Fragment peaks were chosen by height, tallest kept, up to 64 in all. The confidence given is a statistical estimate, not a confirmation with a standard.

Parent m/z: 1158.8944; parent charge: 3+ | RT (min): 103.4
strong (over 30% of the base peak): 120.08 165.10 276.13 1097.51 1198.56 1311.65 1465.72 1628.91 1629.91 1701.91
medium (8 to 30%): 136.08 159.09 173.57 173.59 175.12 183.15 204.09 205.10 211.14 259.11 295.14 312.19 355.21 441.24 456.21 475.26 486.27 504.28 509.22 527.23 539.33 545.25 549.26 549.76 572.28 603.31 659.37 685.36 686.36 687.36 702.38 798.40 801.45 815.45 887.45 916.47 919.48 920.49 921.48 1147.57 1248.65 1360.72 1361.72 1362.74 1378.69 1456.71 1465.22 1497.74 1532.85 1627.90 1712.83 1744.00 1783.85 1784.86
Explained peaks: 175.12 [y_1] | 475.26 [y_4] | 798.40 [y_6] | 1097.51 [y_9] | 549.26 [y_9^2] | 1198.56 [y_10] | 1311.65 [y_11] | 1497.74 [y_12] | 1712.83 [y_14] | 1783.85 [y_15] | 1465.22 [y_25^2] | 545.25 [b_6] | 165.10 [y_3-H2O^2] | 1456.71 [y_25-NH3^2] | 527.23 [b_6-H2O] | 205.10 [a_2] | 312.19 [int LTP] | 603.31 [int PYTLQ] | 702.38 [int PYTLQV] | 136.08 [imm Y] | 159.09 [imm W] | 549.76 [y_9^2+i] | 1465.72 [y_25^2+i] | 1784.86 [y_15+i]
Assignment: TMGPSAPYTLQVVDMVASQWLTPSDWHQTAR selected as M+1 [90%]
Modified residues: none
Elemental formula: C154H233N41O47S2
Cleavages seen: 10 of 30
Measured neutral mass: 3473.661 Da (M+1 peak)
Residues the ladder does not order: T1-A6, P7-V16, S18-Q19, P23-D25, W26-H27, Q28-A30

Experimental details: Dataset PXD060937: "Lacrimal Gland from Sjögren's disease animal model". The sample originates from Mus musculus. The study compares the lacrimal gland proteome of a mouse model of Sjögren's disease and aqueous-deficient dry eye with wild-type control mice. Lacrimal glands from 38-week-old male NOD-derived NOR/LtJ mice and age- and sex-matched BALB/c controls were analysed by label-free quantitative proteomics. Conditions of this sample: material: lacrimal gland; strain: NOR/LtJ (NOD-derived); health: Sjögren's disease model (dry eye); time: 38 weeks of age; extract: urea lysate, S-Trap tryptic digest. Digestion was done with trypsin. Fragmentation by HCD; spectra measured on Orbitrap Fusion ETD.